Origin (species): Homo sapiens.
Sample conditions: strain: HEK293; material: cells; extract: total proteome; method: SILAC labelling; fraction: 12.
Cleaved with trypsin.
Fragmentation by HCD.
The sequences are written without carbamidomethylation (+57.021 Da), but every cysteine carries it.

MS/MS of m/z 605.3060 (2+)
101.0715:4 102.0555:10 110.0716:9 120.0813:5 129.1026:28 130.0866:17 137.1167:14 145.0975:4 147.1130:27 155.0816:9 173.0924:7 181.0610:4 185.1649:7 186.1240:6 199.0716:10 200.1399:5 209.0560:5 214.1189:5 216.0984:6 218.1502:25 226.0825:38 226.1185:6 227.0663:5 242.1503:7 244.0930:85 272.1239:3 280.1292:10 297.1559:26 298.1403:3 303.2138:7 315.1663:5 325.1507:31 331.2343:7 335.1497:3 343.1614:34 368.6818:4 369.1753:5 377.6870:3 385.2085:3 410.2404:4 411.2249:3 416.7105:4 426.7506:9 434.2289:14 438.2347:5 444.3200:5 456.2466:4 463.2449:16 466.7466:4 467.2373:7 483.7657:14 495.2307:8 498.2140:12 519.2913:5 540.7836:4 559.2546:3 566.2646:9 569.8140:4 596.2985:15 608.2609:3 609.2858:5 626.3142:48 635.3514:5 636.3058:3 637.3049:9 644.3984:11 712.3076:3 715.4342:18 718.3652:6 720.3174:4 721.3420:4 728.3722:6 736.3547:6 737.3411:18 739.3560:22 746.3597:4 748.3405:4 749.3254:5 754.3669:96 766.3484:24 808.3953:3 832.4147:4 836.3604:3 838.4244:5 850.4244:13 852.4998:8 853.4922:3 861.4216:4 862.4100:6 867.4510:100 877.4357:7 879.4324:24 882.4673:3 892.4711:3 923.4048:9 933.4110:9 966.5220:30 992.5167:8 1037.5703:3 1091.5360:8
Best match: ENVLQYCRK - 99%
Modifications: only the fixed ones | Molecular formula: C51H84N16O16S | Error: +0.2 ppm | Explained intensity: 59% | Bond coverage: 8 of 8 | Organism: Homo sapiens | Order taken from the database: none
Marked peaks: 101.0715 imm. Q, 102.0555 a1, 129.1026 y1-H2O, 130.0866 y1-NH3, 147.1130 y1, 186.1240 int(NV-CO), 214.1189 int(NV), 216.0984 a2, 226.0825 b2-H2O, 227.0663 b2-NH3, 242.1503 int(LQ), 244.0930 b2, 303.2138 y2, 315.1663 a3, 325.1507 b3-H2O, 343.1614 b3, 369.1753 y5-NH3++, 377.6870 y5++, 434.2289 y6++, 438.2347 b4-H2O, 456.2466 b4, 463.2449 y3, 483.7657 y7++, 540.7836 y8++, 596.2985 p-H2O++, 608.2609 int(QYCR), 609.2858 y4-NH3, 626.3142 y4, 737.3411 y5-NH3, 754.3669 y5, 850.4244 y6-NH3, 867.4510 y6, 966.5220 y7